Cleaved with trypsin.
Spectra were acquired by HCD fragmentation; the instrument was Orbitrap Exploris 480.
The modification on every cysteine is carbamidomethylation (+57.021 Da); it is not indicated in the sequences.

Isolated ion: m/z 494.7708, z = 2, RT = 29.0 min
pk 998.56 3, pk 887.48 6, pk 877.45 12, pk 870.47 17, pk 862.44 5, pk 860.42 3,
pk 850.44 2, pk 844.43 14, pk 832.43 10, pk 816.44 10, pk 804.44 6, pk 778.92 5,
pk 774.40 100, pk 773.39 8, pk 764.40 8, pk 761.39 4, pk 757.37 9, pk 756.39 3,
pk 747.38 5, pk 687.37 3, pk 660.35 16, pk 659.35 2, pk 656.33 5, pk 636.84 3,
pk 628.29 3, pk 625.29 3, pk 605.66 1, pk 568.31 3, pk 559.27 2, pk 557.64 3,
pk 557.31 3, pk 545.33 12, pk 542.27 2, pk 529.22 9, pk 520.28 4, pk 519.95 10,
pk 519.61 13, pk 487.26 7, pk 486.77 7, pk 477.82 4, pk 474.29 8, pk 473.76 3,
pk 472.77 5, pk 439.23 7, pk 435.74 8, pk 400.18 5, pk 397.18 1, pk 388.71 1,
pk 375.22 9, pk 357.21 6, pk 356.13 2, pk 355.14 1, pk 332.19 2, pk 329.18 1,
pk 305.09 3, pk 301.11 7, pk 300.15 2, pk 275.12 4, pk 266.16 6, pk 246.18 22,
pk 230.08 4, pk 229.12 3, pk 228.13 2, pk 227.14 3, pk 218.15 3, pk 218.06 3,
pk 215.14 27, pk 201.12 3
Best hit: TLNDAVEVK [high]
Chemical formula: C42H73N11O16; Monoisotopic mass: 987.5237 Da; Explained intensity: 50%; Bond coverage: 7 of 8; Precursor neutral mass: 987.527 Da; Stretches of unproven order: V8-K9
Fragment assignments: int(VE-CO) at 201.12 | b2 at 215.14 | int(LN) at 228.13 | int(VE) at 229.12 | int(ND) at 230.08 | y2 at 246.18 | int(AVE) at 300.15 | int(NDA) at 301.11 | b3 at 329.18 | y3-H2O at 357.21 | y3 at 375.22 | int(NDAV) at 400.18 | y4 at 474.29 | y5 at 545.33 | y6 at 660.35 | y7-H2O at 756.39 | y7-NH3 at 757.37 | y7 at 774.40 | y8 at 887.48